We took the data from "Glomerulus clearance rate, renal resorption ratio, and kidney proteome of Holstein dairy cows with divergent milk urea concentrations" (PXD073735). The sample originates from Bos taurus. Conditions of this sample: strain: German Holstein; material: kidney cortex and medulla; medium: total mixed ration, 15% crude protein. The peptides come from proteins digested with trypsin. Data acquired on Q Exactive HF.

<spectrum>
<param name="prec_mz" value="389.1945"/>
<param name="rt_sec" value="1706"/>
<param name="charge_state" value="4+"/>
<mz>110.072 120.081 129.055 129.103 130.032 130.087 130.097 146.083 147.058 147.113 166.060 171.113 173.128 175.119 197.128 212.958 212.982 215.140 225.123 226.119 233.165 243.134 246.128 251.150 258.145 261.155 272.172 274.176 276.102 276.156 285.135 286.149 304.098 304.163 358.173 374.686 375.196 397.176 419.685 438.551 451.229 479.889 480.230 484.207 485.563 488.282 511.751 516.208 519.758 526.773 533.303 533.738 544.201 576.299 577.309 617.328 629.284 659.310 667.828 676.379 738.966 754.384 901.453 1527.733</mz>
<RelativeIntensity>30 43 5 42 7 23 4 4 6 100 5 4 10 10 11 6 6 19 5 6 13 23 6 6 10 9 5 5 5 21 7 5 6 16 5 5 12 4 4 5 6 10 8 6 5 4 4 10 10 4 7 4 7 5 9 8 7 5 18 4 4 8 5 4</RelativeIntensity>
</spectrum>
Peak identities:
147.113: y1
120.081: imm. F
129.103: y1-H2O
110.072: imm. H
130.087: y1-NH3
243.134: EI internal
215.140: EI-CO internal
375.196: y3
519.758: y8++
261.155: y2
617.328: y5
754.384: y6
285.135: HF internal
251.150: IH internal
304.098: C[+71.0371]E internal
246.128: a2
451.229: y7++
901.453: y7
576.299: y9++
485.563: y11+++
276.102: C[+71.0371]E-CO internal
358.173: y3-NH3
225.123: EI-H2O internal
488.282: y4
533.738: b8++
Hits: {"VC[+71.0371]EIHFHEINNK": "secure, 99%"}
Modifications: propionamide on C2 | Chemical formula: C68H104N20O20S | Mass error: +2.1 ppm | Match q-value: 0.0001 | Neutral mass: 1552.749 Da | Order not shown by the fragments: C2-E3